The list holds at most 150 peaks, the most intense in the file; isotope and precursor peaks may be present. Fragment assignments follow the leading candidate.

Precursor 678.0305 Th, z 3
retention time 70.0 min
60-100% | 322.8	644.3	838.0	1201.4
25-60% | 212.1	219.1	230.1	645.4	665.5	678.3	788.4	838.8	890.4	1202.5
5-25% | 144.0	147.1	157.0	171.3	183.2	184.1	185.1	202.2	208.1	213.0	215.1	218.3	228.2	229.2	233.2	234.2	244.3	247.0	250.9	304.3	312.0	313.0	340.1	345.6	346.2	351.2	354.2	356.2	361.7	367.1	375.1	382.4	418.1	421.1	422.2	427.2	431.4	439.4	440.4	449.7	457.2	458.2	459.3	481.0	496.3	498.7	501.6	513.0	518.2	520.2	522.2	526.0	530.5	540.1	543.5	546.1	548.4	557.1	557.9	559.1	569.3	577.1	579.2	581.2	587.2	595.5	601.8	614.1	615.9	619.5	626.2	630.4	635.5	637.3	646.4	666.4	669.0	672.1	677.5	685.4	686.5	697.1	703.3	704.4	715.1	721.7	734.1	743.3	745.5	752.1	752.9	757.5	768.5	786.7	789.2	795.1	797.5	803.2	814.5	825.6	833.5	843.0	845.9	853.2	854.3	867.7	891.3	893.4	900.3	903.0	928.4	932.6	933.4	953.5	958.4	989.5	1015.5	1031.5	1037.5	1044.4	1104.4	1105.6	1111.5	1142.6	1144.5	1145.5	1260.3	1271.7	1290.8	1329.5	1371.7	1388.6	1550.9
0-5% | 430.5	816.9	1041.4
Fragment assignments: 147.1 = y1+ +K, 218.3 = y2+ +A, 418.1 = y4+ +EA, 644.3 = y6+ +PE, 322.8 = y6++, 743.3 = y7+ +V, 890.4 = y8+ +F, 989.5 = y9+ +V, 1201.4 = y11+ +PD, 665.5 = y12++ +K, 715.1 = y13++ +V, 788.4 = y14++ +F, 838.0 = y15++ +V, 230.1 = b3+ +GAT, 457.2 = b5+ +QV, 703.3 = b7+ +FV, 522.2 = b10++ +KPD, 1142.6 = b11+ +V, 1388.6 = b13+ +FV, 212.1 = b3-H2O+, 340.1 = b4-H2O+, 587.2 = b6-NH3+, 1271.7 = b12-H2O+, 1371.7 = b13-NH3+, 672.1 = parent-H2O+++, 891.3 = y8+ isotope, 1202.5 = y11+ isotope
Top candidate: GATQVFVKPDVFVPEEAAK
Confidence in the match: confident
Could also be: -
Formula: C94H146N22O28
Explained intensity: 39%
Bond coverage: 13 of 18
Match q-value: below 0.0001
Residues the ladder does not order: G1-T3, P9-D10, P14-E15, E16-A17

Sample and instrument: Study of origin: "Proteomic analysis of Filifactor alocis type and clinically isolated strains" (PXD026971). The sample is from Filifactor alocis. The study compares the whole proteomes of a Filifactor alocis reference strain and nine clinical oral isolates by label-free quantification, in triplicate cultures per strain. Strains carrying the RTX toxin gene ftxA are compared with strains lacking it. Conditions of this sample: material: cells; medium: fastidious anaerobe agar; time: 3 days; extract: tryptic digest (PreOmics iST). Proteolysis: trypsin. Recorded with HCD fragmentation (instrument: Orbitrap Fusion). Fragments were measured at unit resolution, so match them within 0.5 m/z.